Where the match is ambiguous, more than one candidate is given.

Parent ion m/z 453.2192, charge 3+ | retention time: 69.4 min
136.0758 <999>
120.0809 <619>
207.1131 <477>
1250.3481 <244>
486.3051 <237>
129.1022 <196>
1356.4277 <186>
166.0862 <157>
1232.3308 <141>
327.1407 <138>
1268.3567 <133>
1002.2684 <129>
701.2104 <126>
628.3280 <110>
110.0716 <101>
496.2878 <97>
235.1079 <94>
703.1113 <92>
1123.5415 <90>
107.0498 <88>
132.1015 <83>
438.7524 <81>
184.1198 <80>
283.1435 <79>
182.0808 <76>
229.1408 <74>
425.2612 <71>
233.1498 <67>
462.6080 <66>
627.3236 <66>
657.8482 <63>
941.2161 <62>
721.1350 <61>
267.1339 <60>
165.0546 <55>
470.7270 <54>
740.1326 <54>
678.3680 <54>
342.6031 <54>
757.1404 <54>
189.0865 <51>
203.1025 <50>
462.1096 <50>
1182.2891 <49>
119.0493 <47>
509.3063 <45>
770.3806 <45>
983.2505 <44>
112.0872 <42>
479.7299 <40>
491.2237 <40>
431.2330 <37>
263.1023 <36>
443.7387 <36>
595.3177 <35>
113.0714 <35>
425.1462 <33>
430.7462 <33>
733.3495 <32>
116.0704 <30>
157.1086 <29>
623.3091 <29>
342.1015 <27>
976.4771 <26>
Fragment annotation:
166.0862	y1 +F
267.1339	y2 +T
491.2237	y4 +HS
733.3495	y6 +IE
976.4771	y8 +DK
1123.5415	y9 +F
235.1079	b2 +AY
479.7299	y8-H2O++
207.1131	a2
189.0865	ST internal
263.1023	FD internal
110.0716	immonium H
120.0809	immonium F
136.0758	immonium Y
Match: AYFDKIEHSTF
Certainty: almost certain, 99%
Elemental formula: C64H88N14O19
Calculated mass: 1356.6350 Da
Error: +0.6 ppm
Matched intensity: 42%
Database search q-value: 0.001
Taxon: Homo sapiens
Neutral mass: 1356.636 Da

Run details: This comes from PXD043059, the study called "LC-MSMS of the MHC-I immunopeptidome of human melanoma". Organism(s): Homo sapiens. Recorded for this sample: extract: MHC class I immunoprecipitated peptides. Measurement was carried out with no protease digestion. The data come from orbitrap.